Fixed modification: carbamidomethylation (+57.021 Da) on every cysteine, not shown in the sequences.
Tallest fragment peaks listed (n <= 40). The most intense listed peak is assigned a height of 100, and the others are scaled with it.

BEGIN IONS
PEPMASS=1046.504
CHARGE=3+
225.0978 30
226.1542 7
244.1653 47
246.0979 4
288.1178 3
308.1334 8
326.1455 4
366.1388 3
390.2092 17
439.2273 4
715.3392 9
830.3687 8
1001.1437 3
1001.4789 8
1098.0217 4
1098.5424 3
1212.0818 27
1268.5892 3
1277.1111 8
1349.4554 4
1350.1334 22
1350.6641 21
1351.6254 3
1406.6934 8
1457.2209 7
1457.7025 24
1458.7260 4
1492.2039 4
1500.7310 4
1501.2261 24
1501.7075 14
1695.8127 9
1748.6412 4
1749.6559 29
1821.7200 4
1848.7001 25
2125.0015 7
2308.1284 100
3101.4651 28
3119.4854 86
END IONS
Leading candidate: HSTIFEN[Deamidated]LANKADRDQYELLCLDNTR - strong, 90%
Intensity explained: 42% | Protein: Serotransferrin (TF, P02787) | Protein positions: 226-251 | Species: Homo sapiens | Measured neutral mass: 3136.490 Da
Annotated peaks: [(225.10, "b2"), (308.13, "b3-H2O"), (326.15, "b3"), (390.21, "y3"), (439.23, "b4"), (715.34, "b6"), (830.37, "b7"), (1098.02, "y18++"), (1212.08, "y20++"), (1350.13, "y22++"), (1406.69, "y23++"), (1457.22, "y24++"), (1492.20, "y25-NH3++"), (1500.73, "y25++"), (1695.81, "y13"), (2308.13, "y19")]

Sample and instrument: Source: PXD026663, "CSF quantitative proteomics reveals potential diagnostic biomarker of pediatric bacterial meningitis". The sample is from Homo sapiens. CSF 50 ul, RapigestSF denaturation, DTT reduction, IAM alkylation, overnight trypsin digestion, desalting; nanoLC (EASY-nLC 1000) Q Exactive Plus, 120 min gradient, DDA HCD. The sample: material: cerebrospinal fluid. The protease here was trypsin. Note that fragments of known charge are reported as if singly charged.